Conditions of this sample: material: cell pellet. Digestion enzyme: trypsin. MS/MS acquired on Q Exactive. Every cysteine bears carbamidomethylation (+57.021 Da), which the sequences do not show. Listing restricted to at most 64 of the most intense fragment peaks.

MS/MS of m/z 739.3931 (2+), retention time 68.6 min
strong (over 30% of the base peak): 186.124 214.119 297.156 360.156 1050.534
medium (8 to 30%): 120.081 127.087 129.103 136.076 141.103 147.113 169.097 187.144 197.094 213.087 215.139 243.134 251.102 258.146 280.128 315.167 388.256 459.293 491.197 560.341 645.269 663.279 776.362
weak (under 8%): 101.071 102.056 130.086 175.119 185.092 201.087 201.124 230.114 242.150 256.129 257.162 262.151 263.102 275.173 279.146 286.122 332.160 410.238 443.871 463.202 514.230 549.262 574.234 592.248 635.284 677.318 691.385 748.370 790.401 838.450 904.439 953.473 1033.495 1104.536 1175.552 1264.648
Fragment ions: {"147.113": "y1 +K", "275.173": "y2 +Q", "388.256": "y3 +L", "459.293": "y4 +A", "560.341": "y5 +T", "691.385": "y6 +M", "838.450": "y7 +F", "953.473": "y8 +D", "1050.534": "y9 +P", "1264.648": "y11 +TL", "214.119": "b2 +NV", "315.167": "b3 +T", "129.103": "y1-H2O", "130.086": "y1-NH3", "257.162": "y2-H2O", "258.146": "y2-NH3", "1033.495": "y9-NH3", "197.094": "b2-NH3", "297.156": "b3-H2O", "410.238": "b4-H2O", "186.124": "a2", "185.092": "internal PD-CO", "187.144": "internal TL-CO", "201.124": "internal VT", "213.087": "internal PD", "215.139": "internal TL", "242.150": "internal LQ", "263.102": "internal DF", "360.156": "internal PDF", "491.197": "internal PDFM", "592.248": "internal PDFMT", "663.279": "internal PDFMTA", "101.071": "immonium Q", "120.081": "immonium F"}
Proposed peptides:
- NVTLPDFMTALQK [99%]
Cleavages seen: 11 of 12
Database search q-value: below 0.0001